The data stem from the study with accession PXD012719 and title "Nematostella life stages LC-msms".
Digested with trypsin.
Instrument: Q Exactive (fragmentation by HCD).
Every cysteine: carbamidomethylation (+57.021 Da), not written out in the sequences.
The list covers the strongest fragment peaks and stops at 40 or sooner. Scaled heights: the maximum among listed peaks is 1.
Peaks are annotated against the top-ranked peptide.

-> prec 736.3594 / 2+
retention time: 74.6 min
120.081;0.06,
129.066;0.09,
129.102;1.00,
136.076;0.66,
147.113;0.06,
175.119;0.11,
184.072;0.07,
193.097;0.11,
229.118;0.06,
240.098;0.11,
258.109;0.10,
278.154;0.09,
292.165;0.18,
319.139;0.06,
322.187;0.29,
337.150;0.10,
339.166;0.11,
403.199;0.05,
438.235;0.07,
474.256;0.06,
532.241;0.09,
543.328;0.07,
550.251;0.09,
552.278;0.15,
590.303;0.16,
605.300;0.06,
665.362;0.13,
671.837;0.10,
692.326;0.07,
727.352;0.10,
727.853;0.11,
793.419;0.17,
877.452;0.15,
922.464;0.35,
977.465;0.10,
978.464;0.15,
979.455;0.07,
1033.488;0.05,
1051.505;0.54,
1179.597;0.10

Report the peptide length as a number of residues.
Residues: 11.

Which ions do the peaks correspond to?
- 175.119: y1
- 322.187: y2
- 552.278: y4
- 665.362: y5
- 793.419: y6
- 922.464: y7
- 1051.505: y8
- 1179.597: y9
- 590.303: y9++
- 671.837: y10++
- 550.251: b4
- 1033.488: y8-H2O
- 403.199: b3-H2O
- 532.241: b4-H2O
- 727.352: precursor-H2O++
- 240.098: int EQ-H2O
- 258.109: int EQ
- 292.165: int YK
- 120.081: imm. F
- 136.076: imm. Y
- 727.853: precursor-H2O++ isotope

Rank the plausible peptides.
  [Acetyl]-SYKEEQLTEFR (prob. 99%)

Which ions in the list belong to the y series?
y1, y2, y4, y5, y6, y7, y8, y9 and y10.

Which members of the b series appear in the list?
b4.

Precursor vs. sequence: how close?
Against the calculated m/z of 736.3568, the error is +3.5 ppm.

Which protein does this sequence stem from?
EF-hand domain-containing protein (NEMVEDRAFT_v1g160634, A7RMQ2), residues 2 to 12.